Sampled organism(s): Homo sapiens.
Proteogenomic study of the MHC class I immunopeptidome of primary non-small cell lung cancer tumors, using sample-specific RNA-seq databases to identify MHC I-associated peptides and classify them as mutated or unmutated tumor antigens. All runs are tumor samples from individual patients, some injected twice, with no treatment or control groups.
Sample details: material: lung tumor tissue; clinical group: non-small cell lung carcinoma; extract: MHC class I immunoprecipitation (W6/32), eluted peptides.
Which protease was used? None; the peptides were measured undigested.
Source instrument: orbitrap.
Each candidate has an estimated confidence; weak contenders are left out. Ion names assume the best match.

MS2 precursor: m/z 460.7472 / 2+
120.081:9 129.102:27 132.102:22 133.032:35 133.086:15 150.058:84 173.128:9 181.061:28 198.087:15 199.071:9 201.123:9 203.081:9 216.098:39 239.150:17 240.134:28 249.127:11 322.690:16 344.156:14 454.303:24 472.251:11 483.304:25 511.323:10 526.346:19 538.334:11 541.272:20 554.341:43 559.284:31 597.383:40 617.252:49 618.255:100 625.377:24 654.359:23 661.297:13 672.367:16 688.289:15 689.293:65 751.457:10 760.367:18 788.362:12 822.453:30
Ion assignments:
150.058 y1 +M
249.127 y2 +V
216.098 b2 +SQ
344.156 b3 +Q
472.251 b4 +K
559.284 b5 +S
672.367 b6 +L
198.087 b2-H2O
199.071 b2-NH3
541.272 b5-H2O
654.359 b6-H2O
Interpretation: SQQKSLVM, high, 98%
PTMs: none | Elemental formula: C38H69N11O13S | Error: +0.2 ppm | Explained intensity: 27% | Source protein: Interleukin-1 beta (IL1B, P01584) | Species: Homo sapiens | Residues the ladder does not order: S1-Q2